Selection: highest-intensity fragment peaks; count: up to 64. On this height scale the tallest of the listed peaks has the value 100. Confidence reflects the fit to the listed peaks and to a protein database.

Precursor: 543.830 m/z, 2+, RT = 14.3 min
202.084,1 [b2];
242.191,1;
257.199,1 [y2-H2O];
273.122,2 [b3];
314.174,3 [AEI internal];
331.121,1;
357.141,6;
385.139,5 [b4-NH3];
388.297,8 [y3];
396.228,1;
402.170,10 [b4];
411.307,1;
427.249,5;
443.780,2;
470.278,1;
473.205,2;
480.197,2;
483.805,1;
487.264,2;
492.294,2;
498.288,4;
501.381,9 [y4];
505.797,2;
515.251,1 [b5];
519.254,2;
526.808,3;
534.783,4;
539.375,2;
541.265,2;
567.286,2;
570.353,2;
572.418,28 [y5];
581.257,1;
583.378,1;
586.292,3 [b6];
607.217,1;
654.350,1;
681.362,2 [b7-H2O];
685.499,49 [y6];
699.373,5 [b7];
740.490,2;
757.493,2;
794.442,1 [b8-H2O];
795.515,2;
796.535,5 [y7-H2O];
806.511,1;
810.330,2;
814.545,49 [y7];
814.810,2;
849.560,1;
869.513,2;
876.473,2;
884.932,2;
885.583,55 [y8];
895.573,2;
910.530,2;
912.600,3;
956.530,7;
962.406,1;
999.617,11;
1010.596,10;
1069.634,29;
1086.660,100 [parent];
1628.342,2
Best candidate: SNAEIALLKK (very strong)
Mods: none | Theoretical neutral mass: 1085.6445 Da | Matched intensity: 71% | Backbone bonds with an ion: 6 of 9 | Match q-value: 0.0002 | Residues whose order the peaks leave open: S1-N2, L8-K10

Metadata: The sample comes from Phytophthora nicotianae. Peptides were generated by digestion with trypsin. Instrument: timsTOF Pro.